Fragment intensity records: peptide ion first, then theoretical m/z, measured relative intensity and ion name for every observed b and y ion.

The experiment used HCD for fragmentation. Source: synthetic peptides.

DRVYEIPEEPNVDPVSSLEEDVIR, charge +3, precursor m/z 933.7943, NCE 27
175.119 54 y1
272.135 12 b2
288.203 33 y2
371.204 8 b3
387.271 56 y3
388.701 7 b6++
437.227 6 b7++
502.298 46 y4
534.267 25 b4
566.269 10 b9++
622.330 326 y11++
631.341 87 y5
663.310 256 b5
671.817 18 b11++
679.844 54 y12++
721.352 85 b12++
760.384 204 y6
776.394 999 b6
786.399 7 y14++
827.391 34 b14++
834.926 285 y15++
873.468 107 y7
876.926 10 b15++
899.447 18 y16++
960.500 186 y8
963.958 9 b17++
963.968 9 y17++
1002.489 149 b8
1012.495 162 y18++
1047.532 459 y9
1131.532 606 b9
1146.600 77 y10
1243.653 728 y11
1342.627 90 b11
1358.680 350 y12
1441.696 88 b12
1457.748 49 y13
1556.723 232 b13
1571.791 17 y14
1668.844 62 y15

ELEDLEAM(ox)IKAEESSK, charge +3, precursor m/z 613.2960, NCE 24
147.113 22 y1
243.134 157 b2
372.177 17 b3
389.701 17 y7++
450.219 16 y4
519.760 129 y9++
555.279 611 y10++
579.262 19 y5
619.800 925 y11++
650.299 60 y6
676.342 529 y12++
733.856 999 y13++
778.394 24 y7
798.377 870 y14++
891.478 17 y8

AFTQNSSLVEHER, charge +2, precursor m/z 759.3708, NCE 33
175.119 236 y1
219.113 512 b2
304.162 173 y2
320.160 172 b3
391.711 7 y6++
435.227 13 y7++
441.220 470 y3
448.219 21 b4
478.743 30 y8++
535.765 61 y9++
562.262 51 b5
570.263 626 y4
599.794 108 y10++
649.294 26 b6
650.318 349 y11++
669.331 483 y5
723.852 67 y12++
736.326 12 b7
782.416 322 y6
849.410 11 b8
869.448 561 y7
948.479 10 b9
956.480 668 y8
1070.522 999 y9
1198.581 258 y10
1214.580 25 b11
1299.629 257 y11

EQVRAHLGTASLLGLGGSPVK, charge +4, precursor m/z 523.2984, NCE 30
147.113 110 y1
246.181 17 y2
329.200 75 y7++
343.234 148 y3
357.177 12 b3
357.711 17 y8++
361.191 22 b6++
384.204 13 b11+++
414.253 22 y9++
430.266 31 y4
446.243 32 b8++
487.287 143 y5
496.767 69 b9++
532.286 184 b10++
535.302 15 b16+++
544.309 999 y6
575.802 695 b11++
632.344 415 b12++
657.393 140 y7
688.886 121 b13++
714.414 480 y8
717.397 503 b14++
721.374 31 b6
827.499 33 y9
1063.564 14 b10

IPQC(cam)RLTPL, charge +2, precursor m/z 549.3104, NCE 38
132.102 7 y1
211.144 38 b2
229.155 999 y2
328.171 56 b5++
330.202 45 y3
339.203 5 b3
384.713 7 b6++
435.237 28 b7++
444.242 10 y7++
483.763 39 b8++
492.768 268 y8++
499.233 6 b4
599.388 40 y5
655.334 114 b5
759.418 399 y6
768.419 20 b6
869.466 137 b7
887.477 602 y7
966.519 13 b8
984.530 520 y8

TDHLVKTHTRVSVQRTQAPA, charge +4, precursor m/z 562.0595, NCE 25
187.108 356 y2
217.082 18 b2
258.145 30 y3
354.141 32 b3
398.222 14 b7++
467.225 24 b4
484.267 27 y13+++
560.648 27 y15+++
566.293 34 b5
593.671 17 y16+++
631.366 103 y17+++
657.368 32 y12++
663.364 126 b17+++
677.052 104 y18+++
687.043 999 b18+++
725.897 21 y13++
776.421 25 y14++

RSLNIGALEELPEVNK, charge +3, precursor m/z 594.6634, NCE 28
147.113 83 y1
261.156 238 y2
292.679 46 b5++
293.663 156 y5++
321.190 163 b6++
350.205 37 y6++
356.709 202 b7++
360.224 90 y3
413.251 132 b8++
471.267 149 b4
477.772 104 b9++
489.267 42 y4
535.790 48 y9++
542.293 88 b10++
584.352 83 b5
586.320 999 y5
641.373 304 b6
699.404 250 y6
711.883 25 b13++
712.410 919 b7
825.494 322 b8
828.446 370 y7
954.537 128 b9
957.489 307 y8
1070.573 57 y9
1083.579 229 b10
1196.663 41 b11